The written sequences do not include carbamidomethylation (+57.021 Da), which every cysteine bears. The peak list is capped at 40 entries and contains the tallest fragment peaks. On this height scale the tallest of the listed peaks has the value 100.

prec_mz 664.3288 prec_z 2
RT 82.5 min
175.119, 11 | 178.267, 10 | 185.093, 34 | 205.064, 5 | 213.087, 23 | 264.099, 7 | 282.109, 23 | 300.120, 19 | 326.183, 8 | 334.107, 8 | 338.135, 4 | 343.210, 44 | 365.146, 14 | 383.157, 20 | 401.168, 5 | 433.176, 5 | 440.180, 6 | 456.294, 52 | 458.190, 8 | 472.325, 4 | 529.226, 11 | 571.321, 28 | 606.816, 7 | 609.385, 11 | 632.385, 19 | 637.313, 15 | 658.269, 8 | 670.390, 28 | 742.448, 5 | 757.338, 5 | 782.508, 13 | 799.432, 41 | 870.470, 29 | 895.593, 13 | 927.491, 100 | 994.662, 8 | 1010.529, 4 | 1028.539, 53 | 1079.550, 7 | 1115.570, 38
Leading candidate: N[+0.9840]PSTGAEVDIPAR
Estimated confidence: very high
Other possibilities: n/a
Mods: deamidation on N1 | Molecular formula: C55H90N16O22 | Precursor error: +1.1 ppm | Protein: Bacterial nucleoid DNA-binding protein (hrm, Q2K9U4) | Location: 62-74 | Species: Rhizobium etli
Peak assignments: {"175.12": "y1", "343.21": "y3", "456.29": "y4", "571.32": "y5", "670.39": "y6", "799.43": "y7", "870.47": "y8", "927.49": "y9", "1028.54": "y10", "1115.57": "y11", "606.82": "y12²⁺", "213.09": "b2", "300.12": "b3", "401.17": "b4", "458.19": "b5", "529.23": "b6", "658.27": "b7", "757.34": "b8", "326.18": "y3-NH3", "1010.53": "y10-H2O", "282.11": "b3-H2O", "383.16": "b4-H2O", "440.18": "b5-H2O", "185.09": "a2"}

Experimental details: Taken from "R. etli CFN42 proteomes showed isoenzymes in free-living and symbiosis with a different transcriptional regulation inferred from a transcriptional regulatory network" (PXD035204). Sample from Rhizobium etli CFN 42. Sample conditions: strain: CFN42; material: free-living cells; setting: free-living culture; time: 6 h growth; medium: minimal medium with ammonium chloride and succinate. The protease here was trypsin. MS2 spectra: HCD, acquired on LTQ.